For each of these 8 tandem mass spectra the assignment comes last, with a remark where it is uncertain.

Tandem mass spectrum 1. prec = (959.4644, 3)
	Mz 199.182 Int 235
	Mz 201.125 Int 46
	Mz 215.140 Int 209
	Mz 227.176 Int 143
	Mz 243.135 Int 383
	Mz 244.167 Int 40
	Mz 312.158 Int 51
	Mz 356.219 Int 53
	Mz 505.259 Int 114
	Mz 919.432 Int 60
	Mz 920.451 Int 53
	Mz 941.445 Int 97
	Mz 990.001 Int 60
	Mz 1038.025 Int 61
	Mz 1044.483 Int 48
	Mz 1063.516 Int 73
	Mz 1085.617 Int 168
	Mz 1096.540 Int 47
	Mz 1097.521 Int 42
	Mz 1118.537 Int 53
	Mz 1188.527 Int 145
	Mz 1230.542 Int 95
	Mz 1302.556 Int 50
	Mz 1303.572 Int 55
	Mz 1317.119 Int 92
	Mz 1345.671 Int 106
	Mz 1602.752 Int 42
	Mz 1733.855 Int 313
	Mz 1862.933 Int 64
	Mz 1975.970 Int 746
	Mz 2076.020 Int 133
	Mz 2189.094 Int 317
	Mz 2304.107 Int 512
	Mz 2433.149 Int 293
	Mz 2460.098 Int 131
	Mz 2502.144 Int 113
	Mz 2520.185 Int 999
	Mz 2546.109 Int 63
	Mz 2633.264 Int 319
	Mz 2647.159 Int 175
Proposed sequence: IEISEDNVNQGTENIRPEC[+57.0215]FELLR at M+1 85%; else IEISEDN[+0.9840]VNQGTENIRPEC[+57.0215]FELLR 5%
The 1 Da shift has two readings: isotope or deamidation.
Source protein: Ribosomal protein S6 kinase (rps6kb1b, Q802Y7); Order not fixed by the main ion series: I1-E2, N9-Q10, G11-R24
Fragment ions for the leading candidate: {"y21": 2520.185, "y16": 1975.970, "y19": 2304.107, "b2": 243.135, "y22": 2633.264, "y18": 2189.094, "y14": 1733.855, "y20": 2433.149, "internal LL-CO": 199.182, "a2": 215.140, "internal LL": 227.176, "y17 2+": 1038.025, "b3": 356.219, "internal IS": 201.125}

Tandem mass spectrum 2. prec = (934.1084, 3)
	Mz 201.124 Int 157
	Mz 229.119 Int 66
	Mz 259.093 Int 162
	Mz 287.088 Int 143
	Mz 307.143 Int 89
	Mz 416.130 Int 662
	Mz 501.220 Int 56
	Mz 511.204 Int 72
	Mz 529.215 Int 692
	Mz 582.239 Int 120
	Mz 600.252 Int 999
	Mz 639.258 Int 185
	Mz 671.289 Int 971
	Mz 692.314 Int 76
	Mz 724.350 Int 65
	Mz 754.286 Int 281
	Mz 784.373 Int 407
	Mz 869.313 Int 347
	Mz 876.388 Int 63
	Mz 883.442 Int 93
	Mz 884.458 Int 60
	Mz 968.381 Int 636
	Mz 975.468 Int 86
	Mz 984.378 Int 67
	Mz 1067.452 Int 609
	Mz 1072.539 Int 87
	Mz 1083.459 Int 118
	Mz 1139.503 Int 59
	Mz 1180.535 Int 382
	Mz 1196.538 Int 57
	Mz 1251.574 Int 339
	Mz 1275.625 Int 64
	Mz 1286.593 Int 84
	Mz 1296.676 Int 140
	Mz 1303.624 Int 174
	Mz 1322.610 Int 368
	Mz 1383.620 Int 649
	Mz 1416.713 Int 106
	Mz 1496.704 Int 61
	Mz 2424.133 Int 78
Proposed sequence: DIFSQTTVHHHIPFNWDC[+57.0215]EFIR at M+1 90%
Source protein: Calcium-binding mitochondrial carrier protein Aralar1 (slc25a12, Q6PFM3); Order not fixed by the main ion series: D1-I2, S4-H11, P13-F14, N15-D17, C18-R22
Fragment ions: {"y10": 1383.620, "b11": 1303.624, "a2": 201.124, "b12": 1416.713, "b11-NH3": 1286.593, "y19": 2424.133, "b2": 229.119, "y5": 724.350, "a11": 1275.625, "y11": 1496.704, "y8": 1139.503}

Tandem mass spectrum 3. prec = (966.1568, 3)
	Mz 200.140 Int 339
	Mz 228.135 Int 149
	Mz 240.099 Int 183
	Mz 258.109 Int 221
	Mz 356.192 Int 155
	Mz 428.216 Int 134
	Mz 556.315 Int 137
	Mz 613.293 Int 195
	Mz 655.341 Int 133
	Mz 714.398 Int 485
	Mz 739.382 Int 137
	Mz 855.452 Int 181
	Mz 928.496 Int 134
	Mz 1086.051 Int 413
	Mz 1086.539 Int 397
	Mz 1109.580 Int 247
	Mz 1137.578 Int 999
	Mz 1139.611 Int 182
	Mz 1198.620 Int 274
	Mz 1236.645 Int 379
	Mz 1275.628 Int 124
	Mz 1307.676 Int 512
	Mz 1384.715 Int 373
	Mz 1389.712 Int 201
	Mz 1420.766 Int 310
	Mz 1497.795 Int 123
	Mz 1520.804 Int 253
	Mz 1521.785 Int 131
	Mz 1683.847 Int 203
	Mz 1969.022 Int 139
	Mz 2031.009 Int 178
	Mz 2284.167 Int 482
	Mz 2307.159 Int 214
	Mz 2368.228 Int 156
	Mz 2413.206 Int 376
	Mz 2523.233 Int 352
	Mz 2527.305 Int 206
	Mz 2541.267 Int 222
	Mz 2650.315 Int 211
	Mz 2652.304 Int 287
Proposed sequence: NLQQEISDLTEQLGETGK[+57.0215]SIHELEK 20%; else NLQQEISDLTEQIGETGK[+57.0215]SIHELEK 15%
I/L variants: identical fragment masses.
Fragment ions for the leading candidate: {"y20": 2284.167, "y19 2+": 1086.051, "y21": 2413.206, "y12": 1384.715, "y22-H2O": 2523.233, "a2": 200.140, "y23-NH3": 2652.304, "y22": 2541.267, "b5": 613.293, "y7": 855.452, "b3": 356.192, "b2": 228.135, "y17": 1969.022, "internal EQLG": 428.216, "y5": 655.341, "y13": 1497.795}

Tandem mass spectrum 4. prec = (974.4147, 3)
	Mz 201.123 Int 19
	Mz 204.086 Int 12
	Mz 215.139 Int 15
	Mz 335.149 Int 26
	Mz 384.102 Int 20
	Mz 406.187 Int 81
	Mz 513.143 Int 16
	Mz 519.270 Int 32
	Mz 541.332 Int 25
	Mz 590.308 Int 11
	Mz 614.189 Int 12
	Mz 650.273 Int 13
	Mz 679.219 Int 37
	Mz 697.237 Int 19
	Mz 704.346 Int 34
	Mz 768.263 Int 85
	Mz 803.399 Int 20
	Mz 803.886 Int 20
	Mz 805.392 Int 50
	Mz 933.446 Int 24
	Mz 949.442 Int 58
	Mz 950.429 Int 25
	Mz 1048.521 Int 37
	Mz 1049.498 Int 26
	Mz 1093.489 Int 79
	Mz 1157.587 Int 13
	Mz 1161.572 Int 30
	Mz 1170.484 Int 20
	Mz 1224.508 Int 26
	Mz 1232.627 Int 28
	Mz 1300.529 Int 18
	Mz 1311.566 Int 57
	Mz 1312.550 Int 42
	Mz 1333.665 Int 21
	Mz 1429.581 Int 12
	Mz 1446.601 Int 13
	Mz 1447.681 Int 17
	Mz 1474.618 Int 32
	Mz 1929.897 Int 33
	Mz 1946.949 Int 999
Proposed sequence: QDTHAC[+57.0215]TLDGAEFYSMC[+57.0215]QTNAIAC[+57.0215]R at M+1 90%
Source protein: Complement factor I (cfi, A0AC58IMY0); Order not fixed by the main ion series: Q1-A11, C24-R25
Fragment ions: {"y3": 406.187, "y9": 1093.489, "y11": 1311.566, "y7": 805.392, "y6": 704.346, "y4": 519.270, "y12": 1474.618, "y10": 1224.508, "y2": 335.149, "y8": 933.446, "b11": 1170.484, "b13": 1446.601, "b12 2+": 650.273, "b13-NH3": 1429.581, "y5": 590.308}

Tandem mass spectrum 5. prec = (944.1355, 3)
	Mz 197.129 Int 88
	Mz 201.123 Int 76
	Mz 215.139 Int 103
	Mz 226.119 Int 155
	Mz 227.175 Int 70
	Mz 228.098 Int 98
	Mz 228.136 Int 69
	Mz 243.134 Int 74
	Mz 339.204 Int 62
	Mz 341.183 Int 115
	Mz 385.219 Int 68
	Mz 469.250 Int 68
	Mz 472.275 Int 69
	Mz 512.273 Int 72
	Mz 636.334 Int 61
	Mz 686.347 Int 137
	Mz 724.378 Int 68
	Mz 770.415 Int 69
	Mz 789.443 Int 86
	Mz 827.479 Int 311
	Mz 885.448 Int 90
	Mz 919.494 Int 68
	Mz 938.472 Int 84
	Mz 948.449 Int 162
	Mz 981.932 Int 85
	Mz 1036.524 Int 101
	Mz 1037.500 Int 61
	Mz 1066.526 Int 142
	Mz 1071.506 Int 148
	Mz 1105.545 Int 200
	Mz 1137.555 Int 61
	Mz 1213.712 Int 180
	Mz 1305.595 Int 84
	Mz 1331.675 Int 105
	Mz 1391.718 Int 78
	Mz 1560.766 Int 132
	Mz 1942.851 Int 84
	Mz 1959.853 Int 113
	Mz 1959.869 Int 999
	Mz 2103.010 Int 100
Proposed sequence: ASSILLTAIPQIC[+57.0215]QM[+15.9949]DWDSTINAHK at M+1 80%; else ASSILLTAIP[+15.9949]QIC[+57.0215]QMDWDSTINAHK at M+1 5%
Too few site-determining ions to place the modification firmly.
Source protein: S-methyl-5'-thioadenosine phosphorylase (mtap, Q7ZV22)
Fragment ions for the leading candidate: {"y16": 1959.869, "b4-H2O": 341.183, "b3-H2O": 228.098, "y8": 885.448, "y16-NH3": 1942.851, "y7": 770.415, "b5": 472.275, "y4": 469.250, "internal IPQ": 339.204}

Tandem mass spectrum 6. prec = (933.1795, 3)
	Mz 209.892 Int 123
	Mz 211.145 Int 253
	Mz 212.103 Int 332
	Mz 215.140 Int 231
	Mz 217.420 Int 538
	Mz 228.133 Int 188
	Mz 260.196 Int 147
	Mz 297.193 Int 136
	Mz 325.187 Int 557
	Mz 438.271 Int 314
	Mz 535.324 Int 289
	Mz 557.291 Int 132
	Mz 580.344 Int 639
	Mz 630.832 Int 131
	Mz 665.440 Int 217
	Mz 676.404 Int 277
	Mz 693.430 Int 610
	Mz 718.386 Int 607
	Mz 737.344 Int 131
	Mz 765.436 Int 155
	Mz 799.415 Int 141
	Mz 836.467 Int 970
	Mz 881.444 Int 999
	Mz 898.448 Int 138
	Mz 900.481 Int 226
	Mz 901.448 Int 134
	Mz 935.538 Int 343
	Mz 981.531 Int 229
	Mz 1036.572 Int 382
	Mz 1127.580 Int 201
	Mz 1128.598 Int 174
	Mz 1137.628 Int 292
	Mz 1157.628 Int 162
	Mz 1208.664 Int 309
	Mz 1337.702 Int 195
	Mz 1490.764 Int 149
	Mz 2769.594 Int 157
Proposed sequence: AALPNLLPILDSNQEATTVAMVQFIK 90%
Precursor error: +2.5 ppm; Source protein: Integrin alpha-6b precursor (itga6b, Q5BLF7); Order not fixed by the main ion series: A1-L6, P8-Q14, M21-V22, Q23-F24, I25-K26
Fragment ions: {"y7": 836.467, "b6": 580.344, "b7": 693.430, "internal LPN": 325.187, "y9": 1036.572, "y8": 935.538, "internal PN": 212.103, "internal LPNL": 438.271, "y11": 1208.664, "y10": 1137.628, "y4": 535.324, "b7-NH3": 676.404, "internal LP": 211.145, "y12": 1337.702, "internal NL": 228.133, "y21-NH3 2+": 1157.628, "y6": 765.436, "y2": 260.196}

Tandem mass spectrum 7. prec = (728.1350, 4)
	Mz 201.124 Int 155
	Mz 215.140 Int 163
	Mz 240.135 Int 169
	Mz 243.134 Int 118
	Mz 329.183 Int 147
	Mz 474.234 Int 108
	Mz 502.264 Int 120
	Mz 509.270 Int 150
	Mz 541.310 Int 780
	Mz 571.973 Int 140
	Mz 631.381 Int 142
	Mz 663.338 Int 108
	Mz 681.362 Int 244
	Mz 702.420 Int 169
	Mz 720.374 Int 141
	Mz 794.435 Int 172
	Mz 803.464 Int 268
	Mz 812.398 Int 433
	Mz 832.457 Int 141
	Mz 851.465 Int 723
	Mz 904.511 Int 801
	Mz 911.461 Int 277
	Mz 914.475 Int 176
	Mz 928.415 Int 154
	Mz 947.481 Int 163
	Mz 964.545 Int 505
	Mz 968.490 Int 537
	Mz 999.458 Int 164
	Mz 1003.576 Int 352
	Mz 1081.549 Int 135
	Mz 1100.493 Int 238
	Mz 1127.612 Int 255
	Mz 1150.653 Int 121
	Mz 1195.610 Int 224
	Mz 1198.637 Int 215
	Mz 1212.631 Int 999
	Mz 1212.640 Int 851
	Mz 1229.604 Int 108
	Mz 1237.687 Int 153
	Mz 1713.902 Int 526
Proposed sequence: HSLITEMVGLNPEFKPPADYKPPATR at M+1 90%
Source protein: Branchpoint-bridging protein (sf1, A0A0R4IBT0); Order not fixed by the main ion series: H1-I4, T5-E6, P12-K15, P16-A18, Y20-K21, P22-R26
Fragment ions: {"y11": 1212.640, "y5": 541.310, "b9": 968.490, "y15": 1713.902, "b7": 812.398, "b8": 911.461, "b6": 681.362, "b11": 1195.610, "y16 2+": 914.475, "internal IT": 215.140, "y8": 947.481, "internal SL": 201.124, "y7": 832.457, "y15 3+": 571.973, "internal PEFK": 502.264, "b6-H2O": 663.338, "y22 2+": 1229.604}

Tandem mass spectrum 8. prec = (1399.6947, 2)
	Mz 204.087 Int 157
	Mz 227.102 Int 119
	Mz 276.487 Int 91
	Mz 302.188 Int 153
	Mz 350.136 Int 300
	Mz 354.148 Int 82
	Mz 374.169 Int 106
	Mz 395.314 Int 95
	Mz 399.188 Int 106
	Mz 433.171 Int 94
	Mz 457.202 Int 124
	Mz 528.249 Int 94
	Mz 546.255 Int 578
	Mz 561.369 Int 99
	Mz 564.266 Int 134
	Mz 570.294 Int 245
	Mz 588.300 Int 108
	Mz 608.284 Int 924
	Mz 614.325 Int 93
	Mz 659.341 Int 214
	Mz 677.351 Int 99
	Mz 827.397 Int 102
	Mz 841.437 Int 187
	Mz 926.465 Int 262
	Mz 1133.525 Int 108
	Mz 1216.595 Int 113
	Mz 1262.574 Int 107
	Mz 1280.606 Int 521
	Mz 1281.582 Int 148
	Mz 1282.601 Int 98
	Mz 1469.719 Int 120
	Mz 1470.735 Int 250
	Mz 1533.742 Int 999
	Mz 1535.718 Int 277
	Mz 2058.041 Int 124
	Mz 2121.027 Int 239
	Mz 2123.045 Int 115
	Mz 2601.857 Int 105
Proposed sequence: FSDLTIPEFTLPGVPTEVM[+15.9949]VPC[+57.0215]FGK at M+1 85%; else FSDLTIPEFTLPGVP[+15.9949]TEVMVPC[+57.0215]FGK at M+1 5%
Too few site-determining ions to place the modification firmly.
Source protein: Apolipoprotein Bb, tandem duplicate 1 isoform X1 (apobb.1, A0A8M2B7H0); Order not fixed by the main ion series: F1-D3, L4-T5, P7-L11, P12-V14, P15-V20, P21-K25
Fragment ions for the leading candidate: {"y14": 1533.742, "y5": 608.284, "b5-H2O": 546.255, "y11": 1280.606, "b3": 350.136, "y19": 2121.027, "b6-H2O": 659.341, "b5": 564.266, "internal PE": 227.102, "y11-CH4SO": 1216.595, "internal PEFTL": 588.300, "y11-H2O": 1262.574, "internal PEF": 374.169, "b6": 677.351}

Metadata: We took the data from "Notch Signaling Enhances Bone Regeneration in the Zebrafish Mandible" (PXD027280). Sample species: Danio rerio. The peptides come from proteins digested with trypsin. Measured on Q Exactive HF. Processing: isotope clusters collapsed and converted to charge 1; other peaks left as measured.